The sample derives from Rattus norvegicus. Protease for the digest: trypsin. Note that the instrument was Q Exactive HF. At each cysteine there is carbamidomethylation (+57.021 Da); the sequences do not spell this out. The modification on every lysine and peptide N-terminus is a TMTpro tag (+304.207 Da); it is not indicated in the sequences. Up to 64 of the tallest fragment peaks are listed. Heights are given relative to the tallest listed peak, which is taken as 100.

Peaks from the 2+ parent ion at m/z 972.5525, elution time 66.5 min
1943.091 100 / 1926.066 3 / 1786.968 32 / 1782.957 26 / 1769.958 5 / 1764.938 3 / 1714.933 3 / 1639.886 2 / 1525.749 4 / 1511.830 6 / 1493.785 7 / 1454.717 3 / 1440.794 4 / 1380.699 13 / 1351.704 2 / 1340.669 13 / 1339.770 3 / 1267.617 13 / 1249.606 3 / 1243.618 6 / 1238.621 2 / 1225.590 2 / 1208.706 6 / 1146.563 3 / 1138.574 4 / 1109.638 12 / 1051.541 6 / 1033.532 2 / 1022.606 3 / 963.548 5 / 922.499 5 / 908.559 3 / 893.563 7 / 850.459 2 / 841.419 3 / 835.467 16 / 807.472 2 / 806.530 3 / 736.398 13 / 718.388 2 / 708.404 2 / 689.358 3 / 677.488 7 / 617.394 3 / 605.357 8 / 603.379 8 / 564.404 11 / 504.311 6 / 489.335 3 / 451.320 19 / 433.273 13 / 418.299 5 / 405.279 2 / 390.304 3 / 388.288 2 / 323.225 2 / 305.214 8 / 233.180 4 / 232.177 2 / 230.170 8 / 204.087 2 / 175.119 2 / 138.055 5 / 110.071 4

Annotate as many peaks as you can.
451.320: y1, 564.404: y2, 677.488: y3, 806.530: y4, 893.563: y5, 1022.606: y6, 1109.638: y7, 1208.706: y8, 1440.794: y10, 1511.830: y11, 433.273: b1, 504.311: b2, 605.357: b3, 736.398: b4, 835.467: b5, 922.499: b6, 1051.541: b7, 1138.574: b8, 1267.617: b9, 1380.699: b10, 1493.785: b11, 718.388: b4-H2O, 1033.532: b7-H2O, 1249.606: b9-H2O, 405.279: a1, 708.404: a4, 807.472: a5, 963.548: precursor-H2O^2, 305.214: intact tag

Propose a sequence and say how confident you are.
QATMVSESEILK
Match probability: 99%

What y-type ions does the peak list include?
y1, y2, y3, y4, y5, y6, y7, y8, y10 and y11.